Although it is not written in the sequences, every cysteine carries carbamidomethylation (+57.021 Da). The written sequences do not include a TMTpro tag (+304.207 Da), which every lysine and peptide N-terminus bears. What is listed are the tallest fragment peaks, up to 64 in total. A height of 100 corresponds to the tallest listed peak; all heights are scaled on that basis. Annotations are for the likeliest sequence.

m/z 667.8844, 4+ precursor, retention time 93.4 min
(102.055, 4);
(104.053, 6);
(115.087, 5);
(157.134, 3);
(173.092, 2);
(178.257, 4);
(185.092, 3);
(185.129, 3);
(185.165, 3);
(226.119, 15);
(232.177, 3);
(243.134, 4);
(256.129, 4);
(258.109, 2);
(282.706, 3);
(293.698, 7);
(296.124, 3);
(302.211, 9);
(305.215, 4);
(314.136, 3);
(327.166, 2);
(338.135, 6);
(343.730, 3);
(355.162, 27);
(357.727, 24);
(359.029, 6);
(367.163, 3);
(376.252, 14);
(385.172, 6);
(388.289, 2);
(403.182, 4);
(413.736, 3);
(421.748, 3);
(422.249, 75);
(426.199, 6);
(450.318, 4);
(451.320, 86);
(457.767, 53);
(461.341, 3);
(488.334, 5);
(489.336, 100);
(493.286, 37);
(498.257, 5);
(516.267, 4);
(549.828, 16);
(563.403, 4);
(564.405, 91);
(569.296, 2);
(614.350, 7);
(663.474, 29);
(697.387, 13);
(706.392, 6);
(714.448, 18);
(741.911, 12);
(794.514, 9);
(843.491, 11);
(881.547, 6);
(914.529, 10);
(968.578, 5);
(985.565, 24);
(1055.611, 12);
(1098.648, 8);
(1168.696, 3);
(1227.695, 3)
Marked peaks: y1 +K at 451.320 | y2 +I at 564.405 | y2++ at 282.706 | y3 +V at 663.474 | y4 +M at 794.514 | y5 +S at 881.547 | y6 +S at 968.578 | y7 +S at 1055.611 | y8 +I at 1168.696 | b1 +A at 376.252 | b2 +L at 489.336 | b4 +PQ at 714.448 | b5 +E at 843.491 | b6 +A at 914.529 | b7 +A at 985.565 | b8 +I at 1098.648 | b9 +E at 1227.695 | a2 at 461.341 | int AI-CO at 157.134 | int TA at 173.092 | int AI at 185.129 | int PQ at 226.119 | int IE at 243.134 | int QE at 258.109 | int PQE at 355.162 | int ETTA at 403.182 | int PQEA at 426.199 | immonium E at 102.055 | immonium M at 104.053 | cleaved tag at 305.215
Best hit: ALPQEAAIETTAISSSMVIK
Est. probability: 99%
Modifications: only the fixed ones | Formula: C105[13C]14H204N24[15N]4O37S | Calculated mass: 2667.5014 Da | Mass error: +2.7 ppm | Matched intensity: 60% | Bonds covered: 16 of 19 | Order not fixed by the main ion series: P3-Q4, T10-A12

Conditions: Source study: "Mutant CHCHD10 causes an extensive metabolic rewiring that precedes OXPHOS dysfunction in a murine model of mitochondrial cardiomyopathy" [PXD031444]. Sample origin: Mus musculus. Conditions of this sample: material: heart. The peptides result from digestion with trypsin. Note that the data were acquired on Orbitrap Fusion Lumos with HCD fragmentation.